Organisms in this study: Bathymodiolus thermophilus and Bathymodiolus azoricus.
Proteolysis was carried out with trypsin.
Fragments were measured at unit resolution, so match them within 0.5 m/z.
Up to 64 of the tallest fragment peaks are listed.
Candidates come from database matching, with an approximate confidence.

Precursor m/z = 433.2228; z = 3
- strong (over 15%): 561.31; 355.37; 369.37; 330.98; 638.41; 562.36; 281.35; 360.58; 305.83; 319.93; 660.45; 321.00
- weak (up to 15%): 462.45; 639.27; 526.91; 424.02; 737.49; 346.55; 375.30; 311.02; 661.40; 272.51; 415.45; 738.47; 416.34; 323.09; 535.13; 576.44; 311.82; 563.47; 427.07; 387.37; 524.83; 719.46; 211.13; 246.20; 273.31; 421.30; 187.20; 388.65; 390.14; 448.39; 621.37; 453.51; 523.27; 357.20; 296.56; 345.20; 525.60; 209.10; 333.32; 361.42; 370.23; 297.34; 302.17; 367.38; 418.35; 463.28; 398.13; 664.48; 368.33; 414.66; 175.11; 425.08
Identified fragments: y4 (561.31); b7 2+ (369.37); y5 2+ (330.98); b6 (638.41); y4 isotope (562.36); y4 2+ (281.35); b6 2+ (319.93); y5 (660.45); b8 2+ (462.45); b6 isotope (639.27); b9 2+ (526.91); b7 (737.49); y3 (375.30); y5 isotope (661.40); b7 isotope (738.47); y6 2+ (387.37); y2 (246.20)
Suggested sequence: DNHTGLVWEVK (confident)
PTMs: none; Molecular formula: C58H88N16O18; Theoretical neutral mass: 1296.6463 Da; Error: +0.2 ppm; Explained intensity: 60%; Cleavages seen: 5 of 10; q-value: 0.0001; Precursor neutral mass: 1296.647 Da; Order taken from the database: D1-G5, V10-K11